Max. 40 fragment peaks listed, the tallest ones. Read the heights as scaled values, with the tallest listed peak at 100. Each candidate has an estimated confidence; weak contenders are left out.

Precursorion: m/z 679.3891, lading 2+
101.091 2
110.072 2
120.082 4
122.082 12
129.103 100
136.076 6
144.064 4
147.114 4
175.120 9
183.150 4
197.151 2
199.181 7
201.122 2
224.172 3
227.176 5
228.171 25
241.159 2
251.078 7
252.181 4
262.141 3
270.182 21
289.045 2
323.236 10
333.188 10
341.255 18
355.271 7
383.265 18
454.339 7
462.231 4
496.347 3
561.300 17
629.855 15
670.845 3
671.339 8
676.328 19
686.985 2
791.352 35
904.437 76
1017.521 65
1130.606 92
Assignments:
| m/z | ion |
|---|---|
| 175.120 | y1+ |
| 333.188 | y3+ |
| 462.231 | y4+ |
| 561.300 | y5+ |
| 676.328 | y6+ |
| 791.352 | y7+ |
| 904.437 | y8+ |
| 1017.521 | y9+ |
| 1130.606 | y10+ |
| 629.855 | y11++ |
| 228.171 | b2+ |
| 341.255 | b3+ |
| 454.339 | b4+ |
| 199.181 | int LI-CO |
| 227.176 | int LI |
| 355.271 | int KLI |
Best hit: VKLIIDDVEGTR
Posterior probability: 99%
PTMs: none
Elemental formula: C59H104N16O20
Theoretical neutral mass: 1356.7613 Da
Mass error: +1.7 ppm
Share of listed intensity explained: 64%
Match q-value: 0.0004

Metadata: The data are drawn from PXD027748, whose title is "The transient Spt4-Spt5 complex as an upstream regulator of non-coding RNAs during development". organism=Paramecium tetraurelia. The digestion used trypsin. The spectra were recorded on Q Exactive.